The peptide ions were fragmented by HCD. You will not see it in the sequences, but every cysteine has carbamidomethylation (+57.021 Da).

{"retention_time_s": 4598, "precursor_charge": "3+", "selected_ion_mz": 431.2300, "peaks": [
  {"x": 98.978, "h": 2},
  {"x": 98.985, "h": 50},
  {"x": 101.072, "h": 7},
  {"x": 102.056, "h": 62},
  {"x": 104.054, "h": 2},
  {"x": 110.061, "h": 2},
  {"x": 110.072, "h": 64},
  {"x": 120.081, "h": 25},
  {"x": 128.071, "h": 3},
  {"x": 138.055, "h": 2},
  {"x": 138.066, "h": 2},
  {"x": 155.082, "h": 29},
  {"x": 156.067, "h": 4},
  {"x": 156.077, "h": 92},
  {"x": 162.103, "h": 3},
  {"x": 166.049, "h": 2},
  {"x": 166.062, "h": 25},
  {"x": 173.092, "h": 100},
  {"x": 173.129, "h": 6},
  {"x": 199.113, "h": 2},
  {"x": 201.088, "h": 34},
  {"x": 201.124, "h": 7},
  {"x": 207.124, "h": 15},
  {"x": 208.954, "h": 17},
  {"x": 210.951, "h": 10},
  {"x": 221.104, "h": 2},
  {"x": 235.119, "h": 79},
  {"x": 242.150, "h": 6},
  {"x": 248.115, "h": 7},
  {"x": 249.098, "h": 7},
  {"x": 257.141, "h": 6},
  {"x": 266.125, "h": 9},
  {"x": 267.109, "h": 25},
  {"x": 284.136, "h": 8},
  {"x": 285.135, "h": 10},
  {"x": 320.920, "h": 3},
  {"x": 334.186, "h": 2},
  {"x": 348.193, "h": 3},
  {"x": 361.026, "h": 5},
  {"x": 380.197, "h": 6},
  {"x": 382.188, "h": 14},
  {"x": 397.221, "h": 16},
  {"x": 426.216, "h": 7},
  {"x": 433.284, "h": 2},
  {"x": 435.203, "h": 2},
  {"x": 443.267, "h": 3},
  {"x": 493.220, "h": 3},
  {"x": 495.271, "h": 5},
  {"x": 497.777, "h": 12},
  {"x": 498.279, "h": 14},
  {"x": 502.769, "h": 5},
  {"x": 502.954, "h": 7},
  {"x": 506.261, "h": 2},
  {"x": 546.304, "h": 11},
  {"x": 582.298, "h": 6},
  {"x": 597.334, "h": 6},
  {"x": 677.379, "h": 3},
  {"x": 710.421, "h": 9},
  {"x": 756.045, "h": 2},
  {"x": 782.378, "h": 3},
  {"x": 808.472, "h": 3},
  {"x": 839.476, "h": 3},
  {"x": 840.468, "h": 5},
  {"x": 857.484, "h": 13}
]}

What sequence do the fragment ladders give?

Given a precursor m/z of 431.2300 and a charge of 3+, the neutral mass equals 1290.668 Da.

y ions: C-terminus first, starting mass water plus a proton (19.018):
y1 156.077: +137.059 = H
y2 284.136: +128.059 = Q
y3 397.221: +113.085 = L/I
y5 597.334: +200.113 = a gap, perhaps L/I + S, or T + V
y6 710.421: +113.087 = L/I
y7 857.484: +147.063 = F
MH+ - last y ion: 434.19 = residues left unassigned

Take a proton (1.007) as the start and read the b series from the N-terminus:
b2 201.088: +200.081 = a gap, perhaps A + E
b4 435.203: +234.115 = a gap, perhaps A + Y, or F + S, or H + P
b? 782.378: +347.175 = residues left unassigned

Between the cleavages of b 782.378 and y 597.334, by the precursor mass: 87.03 = S
Between the cleavages of b 782.378 and y 397.221, by the precursor mass: 113.08 = L/I

Result: <200.081><234.115>FLSLLQH, incomplete where a mass is shown. L = Leu or Ile.

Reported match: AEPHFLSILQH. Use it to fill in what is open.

Gap 200.081 -> AE (200.080)
Gap 234.115 -> PH (234.112)
Peptide mass: 1290.672 Da (calculated).

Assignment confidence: 99%
Interpreted peaks:
- Imm-Q, 101.072
- Imm-E, 102.056
- Imm-H, 110.072
- Imm-F, 120.081
- y1-H2O, 138.066
- y1, 156.077
- a2, 173.092
- internal LS-CO, 173.129
- y3(2+), 199.113
- b2, 201.088
- internal LS, 201.124
- internal PH-CO, 207.124
- internal PH, 235.119
- internal LQ, 242.150
- internal HF-CO, 257.141
- y2-H2O, 266.125
- y2-NH3, 267.109
- y2, 284.136
- internal HF, 285.135
- internal FLS, 348.193
- y3-NH3, 380.197
- internal PHF, 382.188
- y3, 397.221
- b4, 435.203
- internal PHFL, 495.271
- y8(2+), 497.777
- y8(2+) M+1, 498.279
- y9(2+), 546.304
- y5, 597.334
- y6, 710.421
- b7, 782.378
- y7-H2O, 839.476
- y7-NH3, 840.468
- y7, 857.484